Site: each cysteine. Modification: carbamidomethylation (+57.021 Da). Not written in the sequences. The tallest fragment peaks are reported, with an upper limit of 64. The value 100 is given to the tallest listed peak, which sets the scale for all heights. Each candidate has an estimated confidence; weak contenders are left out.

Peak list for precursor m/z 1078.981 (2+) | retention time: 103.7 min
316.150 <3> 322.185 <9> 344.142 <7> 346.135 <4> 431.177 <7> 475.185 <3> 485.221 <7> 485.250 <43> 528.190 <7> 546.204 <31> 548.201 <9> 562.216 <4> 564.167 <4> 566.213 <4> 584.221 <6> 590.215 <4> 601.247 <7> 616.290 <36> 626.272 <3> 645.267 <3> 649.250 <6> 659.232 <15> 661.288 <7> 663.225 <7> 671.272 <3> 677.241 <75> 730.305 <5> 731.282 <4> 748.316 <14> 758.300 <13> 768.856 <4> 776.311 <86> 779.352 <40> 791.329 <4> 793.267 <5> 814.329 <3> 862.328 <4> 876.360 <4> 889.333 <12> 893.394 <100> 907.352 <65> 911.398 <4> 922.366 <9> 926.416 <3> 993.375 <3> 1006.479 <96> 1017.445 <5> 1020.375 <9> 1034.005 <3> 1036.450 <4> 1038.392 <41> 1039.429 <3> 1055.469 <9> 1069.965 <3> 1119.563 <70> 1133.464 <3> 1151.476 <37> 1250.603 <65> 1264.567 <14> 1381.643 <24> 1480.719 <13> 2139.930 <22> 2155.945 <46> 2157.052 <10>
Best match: DLDSDMVMMLINYMYFR
Confidence: confident
Other possibilities: -
Mods: none; Calculated monoisotopic mass: 2155.9451 Da; Intensity explained: 81%; Bonds covered: 13 of 16; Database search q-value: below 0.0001; Residues the ladder does not order: D1-D3, F16-R17
Fragment ions: [(893.39, "y6"), (1006.48, "y7"), (776.31, "b7"), (677.24, "b6"), (1119.56, "y8"), (907.35, "b8"), (1250.60, "y9"), (485.25, "y3"), (1038.39, "b9"), (779.35, "y5"), (1151.48, "b10"), (616.29, "y4"), (546.20, "b5"), (1381.64, "y10"), (659.23, "b6-H2O"), (748.32, "a7"), (1264.57, "b11"), (758.30, "b7-H2O"), (1480.72, "y11"), (889.33, "b8-H2O"), (1020.38, "b9-H2O"), (322.19, "y2"), (344.14, "b3"), (528.19, "b5-H2O"), (431.18, "b4"), (649.25, "a6"), (316.15, "a3"), (1069.97, "p-H2O++"), (1133.46, "b10-H2O")]

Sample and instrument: Proteins were subjected to digestion with trypsin. The instrument used was timsTOF Pro.